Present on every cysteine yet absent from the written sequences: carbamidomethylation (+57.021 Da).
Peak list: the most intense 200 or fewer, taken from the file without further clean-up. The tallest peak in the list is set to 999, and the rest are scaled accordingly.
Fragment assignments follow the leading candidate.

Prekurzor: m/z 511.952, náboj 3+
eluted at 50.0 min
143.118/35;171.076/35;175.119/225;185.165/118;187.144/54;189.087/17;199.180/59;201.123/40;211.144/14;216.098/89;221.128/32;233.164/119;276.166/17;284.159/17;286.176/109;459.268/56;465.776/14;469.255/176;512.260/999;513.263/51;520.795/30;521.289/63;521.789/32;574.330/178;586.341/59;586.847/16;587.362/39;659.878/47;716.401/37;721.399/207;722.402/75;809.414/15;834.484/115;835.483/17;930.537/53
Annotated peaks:
175.119  y1
459.268  y4
587.362  y5
716.401  y6
930.537  y8
465.776  y8++
586.341  y10++
659.878  y11++
216.098  b2
520.795  y9-H2O++
521.289  y9-NH3++
521.789  y9-NH3++ isotope
586.847  y10++ isotope
Candidates:
* TNFLQTLQ[+0.9840]KGQVR, probability 0.99
Formula: C67H112N20O21
Monoisotopic mass: 1532.8311 Da
Share of listed intensity explained: 23%
Neutral mass: 1532.834 Da
Order taken from the database: T1-N2, L4-Q5, T6-L7, G10-V12

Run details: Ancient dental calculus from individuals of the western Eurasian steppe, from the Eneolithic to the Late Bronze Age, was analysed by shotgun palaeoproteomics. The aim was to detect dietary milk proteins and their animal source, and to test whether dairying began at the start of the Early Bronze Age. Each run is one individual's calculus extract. Recorded for this sample: organism: Homo sapiens; material: dental calculus (ancient). The protease used was trypsin. Mass spectrometer: Q Exactive HF.